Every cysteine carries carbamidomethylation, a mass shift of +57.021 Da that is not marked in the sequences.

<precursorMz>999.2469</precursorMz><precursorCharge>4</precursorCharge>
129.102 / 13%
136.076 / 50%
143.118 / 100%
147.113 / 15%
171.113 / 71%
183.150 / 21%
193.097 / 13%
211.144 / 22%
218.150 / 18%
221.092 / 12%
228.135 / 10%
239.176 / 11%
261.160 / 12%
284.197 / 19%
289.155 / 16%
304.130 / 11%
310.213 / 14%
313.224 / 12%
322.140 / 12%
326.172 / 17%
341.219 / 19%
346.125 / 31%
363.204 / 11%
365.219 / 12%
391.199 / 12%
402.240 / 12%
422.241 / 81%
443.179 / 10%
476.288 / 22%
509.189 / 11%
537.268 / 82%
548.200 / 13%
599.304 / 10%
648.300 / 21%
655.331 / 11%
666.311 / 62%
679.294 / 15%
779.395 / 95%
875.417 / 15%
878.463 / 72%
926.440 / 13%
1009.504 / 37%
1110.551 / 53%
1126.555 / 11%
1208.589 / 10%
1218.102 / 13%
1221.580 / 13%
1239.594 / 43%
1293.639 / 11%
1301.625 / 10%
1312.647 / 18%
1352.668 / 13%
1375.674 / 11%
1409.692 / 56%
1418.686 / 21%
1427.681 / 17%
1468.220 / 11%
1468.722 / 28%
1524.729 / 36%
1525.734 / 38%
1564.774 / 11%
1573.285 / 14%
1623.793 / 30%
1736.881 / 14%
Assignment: GILGYTEDPIVSSDIKGNSHSSIVDGLETMVLEN(+0.98)GFAK
ID confidence: almost certain
PTMs: deamidation on N34
Molecular formula: C174H277N43O62S
Backbone bonds with an ion: 22 of 37
Neutral mass: 3992.958 Da
Residues whose order the peaks leave open: G1-I2, Y5-D8, P9-I10, S12-S22
Annotation: 129.102 (y1-H2O), 136.076 (Y immonium), 143.118 (a2), 147.113 (y1), 171.113 (b2), 183.150 (int(PI-CO)), 193.097 (int(GY-CO)), 211.144 (int(PI)), 218.150 (y2), 221.092 (int(GY)), 284.197 (b3), 304.130 (int(GYT-H2O)), 310.213 (int(PIV)), 313.224 (a4), 322.140 (int(GYT)), 326.172 (int(DPI)), 341.219 (b4), 346.125 (int(TED)), 365.219 (y3), 422.241 (y4), 443.179 (int(TEDP)), 509.189 (int(YTED)), 537.268 (y5), 599.304 (int(PIVSSD)), 648.300 (y6-H2O), 666.311 (y6), 779.395 (y7), 878.463 (y8), 1009.504 (y9), 1110.551 (y10), 1208.589 (y23-H2O++), 1221.580 (y11-H2O), 1239.594 (y11), 1312.647 (b26-H2O++), 1352.668 (y12), 1409.692 (y13), 1418.686 (y27++), 1468.220 (y28++), 1468.722 (y28++ 13C), 1524.729 (y14), 1525.734 (y14 13C), 1564.774 (y30-NH3++), 1573.285 (y30++), 1623.793 (y15), 1736.881 (y16)

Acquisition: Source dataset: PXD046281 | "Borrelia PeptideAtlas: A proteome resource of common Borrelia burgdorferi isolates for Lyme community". The specimen is from Borreliella burgdorferi. The sample: run type: fraction series; strain: B31-5A4; extract: total proteome, high pH reversed-phase fractionation; fraction: fraction 3.